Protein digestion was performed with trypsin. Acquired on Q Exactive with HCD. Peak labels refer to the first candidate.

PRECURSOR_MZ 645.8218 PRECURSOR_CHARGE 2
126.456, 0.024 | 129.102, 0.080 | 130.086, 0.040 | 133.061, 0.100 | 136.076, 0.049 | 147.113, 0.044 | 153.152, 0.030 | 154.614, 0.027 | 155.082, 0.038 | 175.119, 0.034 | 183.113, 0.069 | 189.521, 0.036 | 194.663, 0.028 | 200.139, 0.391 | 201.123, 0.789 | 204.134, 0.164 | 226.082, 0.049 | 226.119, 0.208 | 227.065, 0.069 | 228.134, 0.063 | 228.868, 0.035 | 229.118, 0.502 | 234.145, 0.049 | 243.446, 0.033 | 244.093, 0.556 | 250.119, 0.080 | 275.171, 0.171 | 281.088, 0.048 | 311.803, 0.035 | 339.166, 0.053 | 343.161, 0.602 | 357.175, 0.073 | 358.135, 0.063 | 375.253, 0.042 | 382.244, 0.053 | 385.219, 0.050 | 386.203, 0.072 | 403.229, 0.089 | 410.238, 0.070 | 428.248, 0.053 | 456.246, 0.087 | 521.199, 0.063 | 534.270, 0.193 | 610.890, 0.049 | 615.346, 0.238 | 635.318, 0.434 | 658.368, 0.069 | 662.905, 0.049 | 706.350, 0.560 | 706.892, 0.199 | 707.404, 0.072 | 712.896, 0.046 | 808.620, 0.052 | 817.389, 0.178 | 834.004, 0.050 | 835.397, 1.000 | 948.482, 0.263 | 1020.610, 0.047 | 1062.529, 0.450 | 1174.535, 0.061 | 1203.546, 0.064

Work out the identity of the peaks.
* 147.113 = y1
* 204.134 = y2
* 275.171 = y3
* 403.229 = y4
* 534.270 = y5
* 635.318 = y6
* 706.350 = y7
* 835.397 = y8
* 948.482 = y9
* 1062.529 = y10
* 229.118 = b2
* 343.161 = b3
* 456.246 = b4
* 129.102 = y1-H2O
* 130.086 = y1-NH3
* 385.219 = y4-H2O
* 386.203 = y4-NH3
* 817.389 = y8-H2O
* 1174.535 = y11-NH3
* 201.123 = a2
* 428.248 = a4
* 200.139 = internal NI-CO
* 226.082 = internal EN-H2O
* 228.134 = internal NI
* 244.093 = internal EN
* 339.166 = internal ENI-H2O
* 357.175 = internal ENI

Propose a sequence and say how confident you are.
VENIEATMQAGK 99%

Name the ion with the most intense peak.
The ion y8 accounts for m/z 835.397: the last 8 residues (EATMQAGK), charge 1+.

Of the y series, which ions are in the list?
y1, y2, y3, y4, y5, y6, y7, y8, y9 and y10.